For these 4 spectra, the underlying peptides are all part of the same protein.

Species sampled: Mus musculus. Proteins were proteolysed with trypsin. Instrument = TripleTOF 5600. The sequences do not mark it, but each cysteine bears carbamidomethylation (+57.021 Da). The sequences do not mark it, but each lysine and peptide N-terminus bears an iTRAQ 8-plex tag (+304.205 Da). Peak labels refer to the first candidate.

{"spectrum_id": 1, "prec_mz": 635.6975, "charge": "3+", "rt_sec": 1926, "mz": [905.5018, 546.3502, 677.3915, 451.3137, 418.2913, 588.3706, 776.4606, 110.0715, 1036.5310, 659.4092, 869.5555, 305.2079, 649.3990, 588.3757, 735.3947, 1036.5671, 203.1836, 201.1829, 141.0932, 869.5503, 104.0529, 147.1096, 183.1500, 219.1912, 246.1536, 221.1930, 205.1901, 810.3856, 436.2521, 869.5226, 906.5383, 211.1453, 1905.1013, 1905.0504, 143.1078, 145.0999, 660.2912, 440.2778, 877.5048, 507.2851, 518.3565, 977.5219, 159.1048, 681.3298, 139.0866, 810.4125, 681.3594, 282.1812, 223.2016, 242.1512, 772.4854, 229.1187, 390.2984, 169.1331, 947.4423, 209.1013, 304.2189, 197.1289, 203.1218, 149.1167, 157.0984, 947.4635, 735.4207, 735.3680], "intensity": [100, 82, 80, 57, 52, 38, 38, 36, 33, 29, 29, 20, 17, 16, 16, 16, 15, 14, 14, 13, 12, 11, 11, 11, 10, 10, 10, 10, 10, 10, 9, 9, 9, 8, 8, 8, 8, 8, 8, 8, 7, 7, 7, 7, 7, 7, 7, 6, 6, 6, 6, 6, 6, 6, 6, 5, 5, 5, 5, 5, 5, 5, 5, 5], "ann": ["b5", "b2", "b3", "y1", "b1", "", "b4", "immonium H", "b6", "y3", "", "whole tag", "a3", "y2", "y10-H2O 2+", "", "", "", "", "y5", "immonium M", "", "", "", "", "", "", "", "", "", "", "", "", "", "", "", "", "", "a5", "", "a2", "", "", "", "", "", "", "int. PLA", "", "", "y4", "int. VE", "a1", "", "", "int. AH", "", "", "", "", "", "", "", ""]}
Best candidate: LQMVEMPLAHK [99%]

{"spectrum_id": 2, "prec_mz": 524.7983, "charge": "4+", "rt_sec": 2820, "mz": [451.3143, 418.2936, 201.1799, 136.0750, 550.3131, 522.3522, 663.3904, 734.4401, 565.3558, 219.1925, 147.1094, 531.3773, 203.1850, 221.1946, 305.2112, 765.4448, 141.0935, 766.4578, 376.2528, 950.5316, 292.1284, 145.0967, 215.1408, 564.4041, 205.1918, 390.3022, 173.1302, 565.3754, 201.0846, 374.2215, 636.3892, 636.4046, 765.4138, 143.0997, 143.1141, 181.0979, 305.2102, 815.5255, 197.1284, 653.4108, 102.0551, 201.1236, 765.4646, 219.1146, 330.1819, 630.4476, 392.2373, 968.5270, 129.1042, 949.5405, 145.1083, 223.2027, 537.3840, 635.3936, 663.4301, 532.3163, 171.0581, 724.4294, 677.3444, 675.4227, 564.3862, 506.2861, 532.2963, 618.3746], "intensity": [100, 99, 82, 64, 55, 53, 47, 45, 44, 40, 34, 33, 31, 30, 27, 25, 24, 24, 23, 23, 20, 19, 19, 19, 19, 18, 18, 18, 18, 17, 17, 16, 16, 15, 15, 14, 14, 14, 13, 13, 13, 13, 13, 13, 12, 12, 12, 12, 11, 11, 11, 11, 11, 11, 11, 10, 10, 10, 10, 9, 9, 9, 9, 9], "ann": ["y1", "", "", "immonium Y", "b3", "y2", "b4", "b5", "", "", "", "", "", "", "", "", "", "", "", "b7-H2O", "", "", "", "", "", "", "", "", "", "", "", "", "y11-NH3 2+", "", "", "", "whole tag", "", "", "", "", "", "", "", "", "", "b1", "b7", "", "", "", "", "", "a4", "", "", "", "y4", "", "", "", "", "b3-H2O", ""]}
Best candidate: STGLAFSLYQAMAK [99%]

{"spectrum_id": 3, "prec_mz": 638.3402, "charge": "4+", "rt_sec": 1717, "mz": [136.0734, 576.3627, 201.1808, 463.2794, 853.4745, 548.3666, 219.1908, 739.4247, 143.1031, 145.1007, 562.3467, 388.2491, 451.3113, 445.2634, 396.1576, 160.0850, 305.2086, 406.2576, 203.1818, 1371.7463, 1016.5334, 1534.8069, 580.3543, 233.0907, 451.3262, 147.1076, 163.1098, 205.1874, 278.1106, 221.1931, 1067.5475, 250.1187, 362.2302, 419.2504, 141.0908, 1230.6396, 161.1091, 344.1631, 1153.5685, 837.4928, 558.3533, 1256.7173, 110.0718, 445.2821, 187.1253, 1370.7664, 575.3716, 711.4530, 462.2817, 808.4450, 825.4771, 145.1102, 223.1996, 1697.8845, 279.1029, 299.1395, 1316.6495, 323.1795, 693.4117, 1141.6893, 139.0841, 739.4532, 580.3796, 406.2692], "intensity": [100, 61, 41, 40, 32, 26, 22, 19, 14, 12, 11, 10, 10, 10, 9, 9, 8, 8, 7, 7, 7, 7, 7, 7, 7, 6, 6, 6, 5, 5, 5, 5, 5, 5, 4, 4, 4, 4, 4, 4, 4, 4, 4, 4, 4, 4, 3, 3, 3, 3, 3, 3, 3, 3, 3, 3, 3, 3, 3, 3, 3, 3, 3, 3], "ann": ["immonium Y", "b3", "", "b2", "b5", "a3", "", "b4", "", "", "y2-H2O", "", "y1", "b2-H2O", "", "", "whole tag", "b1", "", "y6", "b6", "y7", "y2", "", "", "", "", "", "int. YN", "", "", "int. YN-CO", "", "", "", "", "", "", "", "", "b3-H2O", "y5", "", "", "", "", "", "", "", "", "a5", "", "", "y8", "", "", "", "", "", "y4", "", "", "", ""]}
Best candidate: TGLYNYYDDEKEK [99%]

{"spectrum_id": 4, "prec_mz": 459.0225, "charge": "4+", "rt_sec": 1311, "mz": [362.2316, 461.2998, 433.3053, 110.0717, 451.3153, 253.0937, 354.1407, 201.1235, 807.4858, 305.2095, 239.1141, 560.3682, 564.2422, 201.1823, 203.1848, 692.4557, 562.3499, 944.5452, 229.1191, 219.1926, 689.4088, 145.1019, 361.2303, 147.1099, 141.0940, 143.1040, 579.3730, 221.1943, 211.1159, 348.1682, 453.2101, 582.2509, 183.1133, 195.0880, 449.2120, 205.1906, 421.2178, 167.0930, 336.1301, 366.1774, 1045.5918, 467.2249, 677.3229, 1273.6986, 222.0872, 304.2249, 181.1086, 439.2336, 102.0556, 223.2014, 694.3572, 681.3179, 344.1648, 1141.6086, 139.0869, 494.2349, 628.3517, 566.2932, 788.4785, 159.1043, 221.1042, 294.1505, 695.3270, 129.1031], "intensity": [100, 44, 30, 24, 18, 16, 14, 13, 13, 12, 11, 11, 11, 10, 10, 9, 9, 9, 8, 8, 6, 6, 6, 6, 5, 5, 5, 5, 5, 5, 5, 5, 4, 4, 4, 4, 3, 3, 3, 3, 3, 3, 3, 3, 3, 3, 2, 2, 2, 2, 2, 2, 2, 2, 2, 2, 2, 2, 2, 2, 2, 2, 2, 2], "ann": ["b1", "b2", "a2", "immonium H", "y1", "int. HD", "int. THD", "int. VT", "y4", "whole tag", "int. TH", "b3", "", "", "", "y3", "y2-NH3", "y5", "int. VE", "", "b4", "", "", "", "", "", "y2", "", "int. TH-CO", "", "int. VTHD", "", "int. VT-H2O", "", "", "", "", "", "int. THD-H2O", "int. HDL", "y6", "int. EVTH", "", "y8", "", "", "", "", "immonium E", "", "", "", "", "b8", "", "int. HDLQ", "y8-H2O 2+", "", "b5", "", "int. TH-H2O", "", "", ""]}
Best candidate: GVVEVTHDLQK [99%]

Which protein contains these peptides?
Serpin H1 (Serpinh1, P19324).

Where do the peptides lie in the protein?
STGLAFSLYQAMAK (46-59), TGLYNYYDDEKEK (239-251), LQMVEMPLAHK (252-262), GVVEVTHDLQK (308-318).

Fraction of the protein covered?
49 of 417 amino acid residues (12%).